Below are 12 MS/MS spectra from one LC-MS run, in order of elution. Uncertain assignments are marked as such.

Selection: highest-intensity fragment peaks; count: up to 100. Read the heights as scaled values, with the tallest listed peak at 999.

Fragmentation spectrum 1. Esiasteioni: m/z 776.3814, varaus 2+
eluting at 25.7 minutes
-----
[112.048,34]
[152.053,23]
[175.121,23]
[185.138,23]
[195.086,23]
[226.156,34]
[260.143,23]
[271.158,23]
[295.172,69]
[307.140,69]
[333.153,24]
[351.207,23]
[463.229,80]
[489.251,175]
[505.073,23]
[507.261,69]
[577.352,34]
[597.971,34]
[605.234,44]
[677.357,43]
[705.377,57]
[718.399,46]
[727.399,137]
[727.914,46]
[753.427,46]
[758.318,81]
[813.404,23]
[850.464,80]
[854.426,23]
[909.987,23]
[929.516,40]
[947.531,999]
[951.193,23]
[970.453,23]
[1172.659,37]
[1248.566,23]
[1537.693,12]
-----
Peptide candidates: {"[Gln->pyro-Glu]-QTS[Phospho]PKPPPSPSPLR": "likely", "[Gln->pyro-Glu]-QT[Phospho]SPKPPPSPSPLR": "unlikely"}
Organism: Arabidopsis thaliana
Measured neutral mass: 1550.748 Da
Assigned peaks (top candidate): 175.12: y1; 753.43: y7; 850.46: y8; 947.53: y9; 1172.66: y11; 605.23: b5; 929.52: y9-18; 507.26: b5-98; 727.40: parent-98^2; 226.16: int(PK)

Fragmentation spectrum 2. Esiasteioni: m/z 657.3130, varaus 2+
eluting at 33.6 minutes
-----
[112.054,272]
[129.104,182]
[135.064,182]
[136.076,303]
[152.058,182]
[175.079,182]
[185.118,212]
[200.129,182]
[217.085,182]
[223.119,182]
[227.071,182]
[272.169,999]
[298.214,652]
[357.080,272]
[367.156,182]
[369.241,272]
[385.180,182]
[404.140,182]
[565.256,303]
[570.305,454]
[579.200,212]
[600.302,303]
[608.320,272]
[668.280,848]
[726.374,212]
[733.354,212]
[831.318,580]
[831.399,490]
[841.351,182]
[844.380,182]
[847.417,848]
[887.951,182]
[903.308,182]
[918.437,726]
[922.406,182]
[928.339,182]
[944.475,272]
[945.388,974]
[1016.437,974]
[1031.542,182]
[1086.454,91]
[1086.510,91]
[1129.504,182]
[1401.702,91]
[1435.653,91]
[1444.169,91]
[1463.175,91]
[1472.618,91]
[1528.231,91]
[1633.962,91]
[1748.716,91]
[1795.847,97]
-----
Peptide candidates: {"ALLANYSQT[Phospho]PR": "probable", "ALLANYS[Phospho]QTPR": "unlikely"}
Modifications: phosphorylation on T9
Backbone bonds with an ion: 5 of 10
Measured neutral mass: 1312.611 Da
Stretches of unproven order: A1-L2, N5-Y6, S7-T9, P10-R11
Assigned peaks (top candidate): 272.17: y2; 668.28: y5; 945.39: y7; 1016.44: y8; 1129.50: y9; 565.26: y9^2; 298.21: b3; 570.31: y5-98; 733.35: y6-98; 847.42: y7-98; 918.44: y8-98; 1031.54: y9-98; 944.48: b9-98; 608.32: parent-98^2; 136.08: Y immonium

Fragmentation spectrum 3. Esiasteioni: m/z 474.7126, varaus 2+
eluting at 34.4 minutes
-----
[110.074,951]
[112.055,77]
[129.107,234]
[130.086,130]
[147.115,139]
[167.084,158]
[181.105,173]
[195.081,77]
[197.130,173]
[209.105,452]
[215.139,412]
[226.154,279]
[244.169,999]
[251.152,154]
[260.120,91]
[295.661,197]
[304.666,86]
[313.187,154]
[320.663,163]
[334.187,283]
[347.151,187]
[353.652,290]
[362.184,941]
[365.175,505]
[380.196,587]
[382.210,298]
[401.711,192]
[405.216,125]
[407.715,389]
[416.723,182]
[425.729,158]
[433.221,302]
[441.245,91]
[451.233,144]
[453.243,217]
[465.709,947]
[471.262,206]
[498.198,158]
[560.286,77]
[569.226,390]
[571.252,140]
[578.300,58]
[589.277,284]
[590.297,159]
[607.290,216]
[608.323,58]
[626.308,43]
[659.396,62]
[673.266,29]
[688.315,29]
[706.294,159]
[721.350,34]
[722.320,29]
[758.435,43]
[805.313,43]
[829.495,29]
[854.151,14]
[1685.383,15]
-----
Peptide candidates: {"ELHASS[Phospho]PK": "probable"}
Modifications: phosphorylation on S6
Backbone bonds with an ion: 5 of 7
Measured neutral mass: 947.411 Da
Stretches of unproven order: E1-L2, S5-S6
Assigned peaks: 147.12: y1; 244.17: y2; 498.20: y4; 706.29: y6; 353.65: y6^2; 380.20: b3; 451.23: b4; 130.09: y1-17; 313.19: y3-98; 471.26: y5-98; 608.32: y6-98; 304.67: y6-98^2; 362.18: b3-18; 433.22: b4-18; 607.29: b6-98; 215.14: a2; 425.73: parent-98^2; 465.71: parent-18^2; 209.11: int(HA); 251.15: int(LH); 110.07: H immonium

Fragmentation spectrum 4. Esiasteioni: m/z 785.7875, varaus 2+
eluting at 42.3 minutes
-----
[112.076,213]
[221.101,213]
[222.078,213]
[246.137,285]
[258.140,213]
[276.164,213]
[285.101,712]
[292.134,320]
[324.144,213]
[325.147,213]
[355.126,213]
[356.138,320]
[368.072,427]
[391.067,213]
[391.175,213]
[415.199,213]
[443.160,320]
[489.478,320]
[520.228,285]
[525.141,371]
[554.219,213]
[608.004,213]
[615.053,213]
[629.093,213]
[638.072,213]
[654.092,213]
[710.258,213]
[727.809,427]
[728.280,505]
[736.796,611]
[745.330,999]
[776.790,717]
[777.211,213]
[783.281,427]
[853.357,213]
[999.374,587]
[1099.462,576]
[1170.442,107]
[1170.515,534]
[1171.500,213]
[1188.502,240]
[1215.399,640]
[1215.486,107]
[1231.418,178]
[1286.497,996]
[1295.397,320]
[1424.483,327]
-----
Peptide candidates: {"M[Oxidation]HASESS[Phospho]PQEDEK": "likely", "M[Oxidation]HAS[Phospho]ESSPQEDEK": "unlikely", "M[Oxidation]HASES[Phospho]SPQEDEK": "unlikely"}
Measured neutral mass: 1569.560 Da
Assigned peaks (top candidate): 391.18: y3; 520.23: y4; 745.33: y6; 999.37: y8; 1286.50: y11; 285.10: b2; 356.14: b3; 1424.48: b12; 258.14: y2-18; 1188.50: y11-98; 728.28: b7-98; 736.80: parent-98^2; 776.79: parent-18^2

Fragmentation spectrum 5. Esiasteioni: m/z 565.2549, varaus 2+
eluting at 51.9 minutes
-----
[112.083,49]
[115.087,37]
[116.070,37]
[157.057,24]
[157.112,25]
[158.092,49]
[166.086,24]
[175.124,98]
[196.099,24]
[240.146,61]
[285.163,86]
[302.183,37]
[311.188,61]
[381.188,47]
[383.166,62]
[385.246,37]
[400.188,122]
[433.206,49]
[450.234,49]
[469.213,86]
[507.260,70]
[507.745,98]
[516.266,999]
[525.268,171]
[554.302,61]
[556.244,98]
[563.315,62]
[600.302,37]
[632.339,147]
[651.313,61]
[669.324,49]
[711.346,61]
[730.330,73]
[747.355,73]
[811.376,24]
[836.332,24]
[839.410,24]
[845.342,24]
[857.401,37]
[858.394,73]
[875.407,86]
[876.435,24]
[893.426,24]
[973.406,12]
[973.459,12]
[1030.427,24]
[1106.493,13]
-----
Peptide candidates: {"RQDS[Phospho]ISSTR": "confident"}
Modifications: phosphorylation on S4
Backbone bonds with an ion: 5 of 8
Measured neutral mass: 1128.495 Da
Stretches of unproven order: S6-R9
Assigned peaks: 450.23: y4; 563.32: y5; 845.34: y7; 973.41: y8; 285.16: b2; 400.19: b3; 158.09: y1-17; 433.21: y4-17; 632.34: y6-98; 747.36: y7-98; 875.41: y8-98; 383.17: b3-17; 469.21: b4-98; 669.32: b6-98; 836.33: b7-18; 857.40: b8-98; 516.27: parent-98^2; 556.24: parent-18^2

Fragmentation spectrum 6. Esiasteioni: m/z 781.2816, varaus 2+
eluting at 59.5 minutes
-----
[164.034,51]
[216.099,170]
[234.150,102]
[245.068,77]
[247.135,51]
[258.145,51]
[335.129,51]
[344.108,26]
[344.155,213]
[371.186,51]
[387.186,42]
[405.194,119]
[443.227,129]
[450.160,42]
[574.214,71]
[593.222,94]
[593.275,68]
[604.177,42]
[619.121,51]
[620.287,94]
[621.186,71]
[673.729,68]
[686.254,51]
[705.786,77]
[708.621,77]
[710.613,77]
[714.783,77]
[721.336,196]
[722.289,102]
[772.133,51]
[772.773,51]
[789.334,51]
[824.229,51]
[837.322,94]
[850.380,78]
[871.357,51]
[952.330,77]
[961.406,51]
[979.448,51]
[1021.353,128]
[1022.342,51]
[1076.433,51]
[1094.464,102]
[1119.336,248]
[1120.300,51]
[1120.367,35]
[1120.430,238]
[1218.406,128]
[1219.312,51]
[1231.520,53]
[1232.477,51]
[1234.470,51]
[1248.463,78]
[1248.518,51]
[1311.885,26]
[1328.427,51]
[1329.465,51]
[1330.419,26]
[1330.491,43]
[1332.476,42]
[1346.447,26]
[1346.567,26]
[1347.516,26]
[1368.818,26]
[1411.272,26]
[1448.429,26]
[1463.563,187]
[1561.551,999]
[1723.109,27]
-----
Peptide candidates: {"SQQVS[Phospho]DDEEDDSK": "confident"}
Modifications: phosphorylation on S5
Backbone bonds with an ion: 7 of 12
Measured neutral mass: 1560.549 Da
Stretches of unproven order: S1-Q2, E8-D11, S12-K13
Assigned peaks: 722.29: y6; 837.32: y7; 952.33: y8; 1119.34: y9; 1218.41: y10; 1346.45: y11; 673.73: y11^2; 216.10: b2; 344.16: b3; 443.23: b4; 1328.43: b11; 1021.35: y9-98; 1120.43: y10-98; 1248.46: y11-98; 871.36: b8-98; 772.77: parent-17^2; 1561.55: parent

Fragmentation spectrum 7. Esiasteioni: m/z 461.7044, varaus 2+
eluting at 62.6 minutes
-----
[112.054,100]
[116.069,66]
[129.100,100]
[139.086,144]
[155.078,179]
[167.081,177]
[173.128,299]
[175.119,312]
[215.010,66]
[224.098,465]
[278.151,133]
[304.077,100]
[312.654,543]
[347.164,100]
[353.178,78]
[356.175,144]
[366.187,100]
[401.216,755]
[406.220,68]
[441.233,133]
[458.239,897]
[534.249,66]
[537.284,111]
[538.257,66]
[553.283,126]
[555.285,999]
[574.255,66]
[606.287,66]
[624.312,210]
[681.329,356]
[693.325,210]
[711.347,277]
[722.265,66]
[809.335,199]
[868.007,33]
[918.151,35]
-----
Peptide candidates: {"LSS[Phospho]PGPER": "probable"}
Modifications: phosphorylation on S3
Backbone bonds with an ion: 4 of 7
Measured neutral mass: 921.394 Da
Stretches of unproven order: L1-S3, P6-E7
Assigned peaks: 175.12: y1; 401.22: y3; 458.24: y4; 555.29: y5; 278.15: y5^2; 537.28: y5-18; 538.26: y5-17; 624.31: y6-98; 312.65: y6-98^2; 711.35: y7-98; 356.18: y7-98^2; 173.13: a2

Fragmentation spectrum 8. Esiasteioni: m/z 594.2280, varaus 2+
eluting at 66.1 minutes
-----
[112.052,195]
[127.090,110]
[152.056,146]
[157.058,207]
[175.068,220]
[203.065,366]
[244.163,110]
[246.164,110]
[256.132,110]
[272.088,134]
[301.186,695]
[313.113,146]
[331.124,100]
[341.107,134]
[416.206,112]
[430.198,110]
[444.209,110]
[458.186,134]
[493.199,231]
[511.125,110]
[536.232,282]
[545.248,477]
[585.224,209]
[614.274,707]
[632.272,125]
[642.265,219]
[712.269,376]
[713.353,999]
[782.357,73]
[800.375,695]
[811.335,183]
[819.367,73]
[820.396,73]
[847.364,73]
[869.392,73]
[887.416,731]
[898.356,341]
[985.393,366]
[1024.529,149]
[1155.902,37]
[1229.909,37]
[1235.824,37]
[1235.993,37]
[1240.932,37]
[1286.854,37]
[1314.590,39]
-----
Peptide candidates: {"SDSSVS[Phospho]EDGPK": "confident"}
Modifications: phosphorylation on S6
Backbone bonds with an ion: 7 of 10
Measured neutral mass: 1186.441 Da
Stretches of unproven order: S1-D2, V5-S6, P10-K11
Assigned peaks: 244.16: y2; 301.19: y3; 416.21: y4; 545.25: y5; 811.34: y7; 898.36: y8; 985.39: y9; 493.20: y9^2; 203.07: b2; 614.27: y6-98; 713.35: y7-98; 800.38: y8-98; 887.42: y9-98; 444.21: y9-98^2; 272.09: b3-18; 458.19: b5-18; 175.07: a2; 585.22: parent-18^2

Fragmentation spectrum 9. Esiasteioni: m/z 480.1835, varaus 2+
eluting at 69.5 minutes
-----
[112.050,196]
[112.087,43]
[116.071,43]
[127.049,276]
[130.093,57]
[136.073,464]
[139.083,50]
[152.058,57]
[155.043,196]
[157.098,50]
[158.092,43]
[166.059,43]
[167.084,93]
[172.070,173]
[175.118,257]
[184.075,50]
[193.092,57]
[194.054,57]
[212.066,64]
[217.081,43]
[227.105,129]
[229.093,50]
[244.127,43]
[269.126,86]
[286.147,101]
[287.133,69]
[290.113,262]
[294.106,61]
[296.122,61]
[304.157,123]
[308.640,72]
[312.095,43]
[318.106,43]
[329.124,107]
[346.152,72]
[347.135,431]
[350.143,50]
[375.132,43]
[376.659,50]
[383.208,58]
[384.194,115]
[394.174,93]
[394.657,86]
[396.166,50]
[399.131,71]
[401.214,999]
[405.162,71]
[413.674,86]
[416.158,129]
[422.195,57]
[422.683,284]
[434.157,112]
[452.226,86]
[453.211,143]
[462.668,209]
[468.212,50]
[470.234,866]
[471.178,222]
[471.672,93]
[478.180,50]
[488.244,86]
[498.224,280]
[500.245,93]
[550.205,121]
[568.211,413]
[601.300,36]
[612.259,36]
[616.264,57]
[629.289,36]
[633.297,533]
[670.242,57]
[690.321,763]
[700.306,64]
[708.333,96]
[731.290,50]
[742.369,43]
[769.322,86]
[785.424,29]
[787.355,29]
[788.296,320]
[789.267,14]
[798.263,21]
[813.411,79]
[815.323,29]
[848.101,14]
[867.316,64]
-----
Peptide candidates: {"GNGYS[Phospho]PER": "confident"}
Modifications: phosphorylation on S5
Backbone bonds with an ion: 6 of 7
Measured neutral mass: 958.352 Da
Stretches of unproven order: G1-N2
Assigned peaks: 175.12: y1; 304.16: y2; 401.21: y3; 568.21: y4; 788.30: y6; 394.66: y6^2; 172.07: b2; 229.09: b3; 158.09: y1-17; 286.15: y2-18; 287.13: y2-17; 383.21: y3-18; 470.23: y4-98; 550.21: y4-18; 633.30: y5-98; 690.32: y6-98; 155.04: b2-17; 212.07: b3-17; 375.13: b4-17; 471.18: parent-18^2; 471.67: parent-17^2; 112.09: R-17 immonium; 136.07: Y immonium

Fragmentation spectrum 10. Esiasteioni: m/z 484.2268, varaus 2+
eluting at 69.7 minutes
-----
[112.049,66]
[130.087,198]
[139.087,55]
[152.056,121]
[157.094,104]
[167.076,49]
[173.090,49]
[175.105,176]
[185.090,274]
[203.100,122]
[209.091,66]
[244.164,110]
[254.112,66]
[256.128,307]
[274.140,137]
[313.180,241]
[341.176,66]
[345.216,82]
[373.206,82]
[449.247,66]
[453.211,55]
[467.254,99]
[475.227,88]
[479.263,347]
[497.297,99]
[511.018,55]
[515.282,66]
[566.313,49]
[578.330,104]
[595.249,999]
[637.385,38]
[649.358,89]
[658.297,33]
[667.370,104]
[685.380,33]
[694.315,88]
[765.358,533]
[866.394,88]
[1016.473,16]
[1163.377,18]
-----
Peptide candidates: {"TTAVPSS[Phospho]PK": "probable"}
Modifications: phosphorylation on S7
Backbone bonds with an ion: 5 of 8
Measured neutral mass: 966.439 Da
Stretches of unproven order: P5-S7, P8-K9
Assigned peaks: 244.16: y2; 595.25: y5; 694.32: y6; 765.36: y7; 866.39: y8; 203.10: b2; 274.14: b3; 373.21: b4; 130.09: y1-17; 667.37: y7-98; 185.09: b2-18; 256.13: b3-18; 175.11: a2; 475.23: parent-18^2; 173.09: int(TA)

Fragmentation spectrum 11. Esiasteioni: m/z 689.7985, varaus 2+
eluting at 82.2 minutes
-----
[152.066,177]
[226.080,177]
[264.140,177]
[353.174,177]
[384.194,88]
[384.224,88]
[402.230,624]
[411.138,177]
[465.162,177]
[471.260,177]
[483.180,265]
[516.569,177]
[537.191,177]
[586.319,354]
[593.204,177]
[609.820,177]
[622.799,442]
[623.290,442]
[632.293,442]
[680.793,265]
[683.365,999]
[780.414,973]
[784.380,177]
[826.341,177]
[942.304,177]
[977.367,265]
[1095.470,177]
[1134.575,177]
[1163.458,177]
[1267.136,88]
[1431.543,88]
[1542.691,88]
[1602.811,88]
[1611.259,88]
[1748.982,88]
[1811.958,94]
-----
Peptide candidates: {"QSDTS[Phospho]PPPSPASK": "likely", "QSDT[Phospho]SPPPSPASK": "unlikely", "QS[Phospho]DTSPPPSPASK": "unlikely"}
Measured neutral mass: 1377.582 Da
Assigned peaks (top candidate): 402.23: y4; 586.32: y6; 683.37: y7; 780.41: y8; 977.37: b9; 384.22: y4-18; 471.26: y5-18; 680.79: parent-18^2

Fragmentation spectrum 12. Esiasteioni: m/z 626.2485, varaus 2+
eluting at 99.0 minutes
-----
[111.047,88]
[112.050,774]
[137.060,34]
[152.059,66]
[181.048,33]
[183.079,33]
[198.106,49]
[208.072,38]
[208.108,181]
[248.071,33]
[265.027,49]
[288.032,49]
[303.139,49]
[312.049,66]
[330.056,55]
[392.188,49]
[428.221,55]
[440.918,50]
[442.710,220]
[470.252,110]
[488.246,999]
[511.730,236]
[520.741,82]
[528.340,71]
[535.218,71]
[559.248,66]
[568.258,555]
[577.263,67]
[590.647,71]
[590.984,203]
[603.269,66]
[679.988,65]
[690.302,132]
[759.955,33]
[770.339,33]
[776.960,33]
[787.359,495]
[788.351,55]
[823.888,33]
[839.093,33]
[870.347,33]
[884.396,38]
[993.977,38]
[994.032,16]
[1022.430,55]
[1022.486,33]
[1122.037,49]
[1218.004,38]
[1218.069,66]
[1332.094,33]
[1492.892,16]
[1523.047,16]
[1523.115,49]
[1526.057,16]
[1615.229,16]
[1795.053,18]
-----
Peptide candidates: {"[Acetyl]-ASS[Phospho]PPSDPTDR": "likely", "[Acetyl]-AS[Phospho]SPPSDPTDR": "unlikely"}
Measured neutral mass: 1250.482 Da
Assigned peaks (top candidate): 488.25: y4; 603.27: y5; 690.30: y6; 787.36: y7; 884.40: y8; 442.71: y8^2; 770.34: y7-17; 520.74: y10-98^2; 183.08: b2-18; 577.26: parent-98^2

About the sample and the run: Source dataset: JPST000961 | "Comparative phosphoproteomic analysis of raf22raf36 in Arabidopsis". Species sampled: Arabidopsis thaliana. The digestion used trypsin. Recorded on TripleTOF 5600.